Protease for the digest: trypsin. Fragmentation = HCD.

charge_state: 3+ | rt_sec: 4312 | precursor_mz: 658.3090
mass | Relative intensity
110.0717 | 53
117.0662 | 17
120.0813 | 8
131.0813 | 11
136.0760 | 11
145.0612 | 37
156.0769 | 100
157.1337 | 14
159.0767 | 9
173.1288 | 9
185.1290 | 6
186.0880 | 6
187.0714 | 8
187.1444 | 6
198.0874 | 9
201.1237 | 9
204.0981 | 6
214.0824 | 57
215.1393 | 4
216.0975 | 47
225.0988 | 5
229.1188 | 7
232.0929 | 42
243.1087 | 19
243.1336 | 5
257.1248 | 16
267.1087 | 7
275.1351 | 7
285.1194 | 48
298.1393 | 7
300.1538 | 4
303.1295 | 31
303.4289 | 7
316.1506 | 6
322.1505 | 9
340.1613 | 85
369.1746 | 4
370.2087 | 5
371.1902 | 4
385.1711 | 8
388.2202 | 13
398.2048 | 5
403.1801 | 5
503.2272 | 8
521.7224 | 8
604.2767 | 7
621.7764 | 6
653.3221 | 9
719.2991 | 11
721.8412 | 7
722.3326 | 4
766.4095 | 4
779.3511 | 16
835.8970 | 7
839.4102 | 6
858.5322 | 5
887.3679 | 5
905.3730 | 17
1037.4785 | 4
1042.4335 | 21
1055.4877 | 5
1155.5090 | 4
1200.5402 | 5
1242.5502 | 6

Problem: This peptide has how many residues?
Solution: 18 amino acid residues.

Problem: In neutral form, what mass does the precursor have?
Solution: With 1.00728 as the proton mass, (m/z − 1.00728) × 3 = 1971.905 Da.

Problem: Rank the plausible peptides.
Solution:
* SGSAIDSISLHWDTYPSH 99%

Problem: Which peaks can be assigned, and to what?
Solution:
110.0717: H immonium
117.0662: a2
131.0813: int SA-CO
136.0760: Y immonium
145.0612: b2
156.0769: y1
157.1337: int AI-CO
159.0767: int SA
173.1288: int SI-CO
185.1290: int AI
198.0874: int GSA-H2O
201.1237: int SI
204.0981: a3
214.0824: b3-H2O
216.0975: int GSA
225.0988: y2-H2O
229.1188: int ID
232.0929: b3
243.1087: y2
275.1351: a4
285.1194: b4-H2O
298.1393: int IDS-H2O
300.1538: int AID
303.1295: b4
316.1506: int IDS
322.1505: y3-H2O
340.1613: y3
398.2048: b5-H2O
403.1801: int DSIS
503.2272: y4
521.7224: y8++
604.2767: y5
621.7764: y10++
719.2991: y6
721.8412: y12++
779.3511: y13++
835.8970: y14++
887.3679: y7-H2O
905.3730: y7
1042.4335: y8
1155.5090: y9
1242.5502: y10

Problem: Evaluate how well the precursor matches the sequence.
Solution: Calculation gives m/z 658.3060, hence an error of +4.5 ppm.

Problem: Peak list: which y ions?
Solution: y1, y2, y3, y4, y5, y6, y7, y8, y9, y10, y12, y13 and y14.

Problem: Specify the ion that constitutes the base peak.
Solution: The ion observed at m/z 156.0769 is y1. It represents the last residue (H), charge 1+.

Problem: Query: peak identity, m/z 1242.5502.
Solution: You are looking at y10 at m/z 1242.5502, which corresponds to the last 10 residues (SLHWDTYPSH), charge 1+.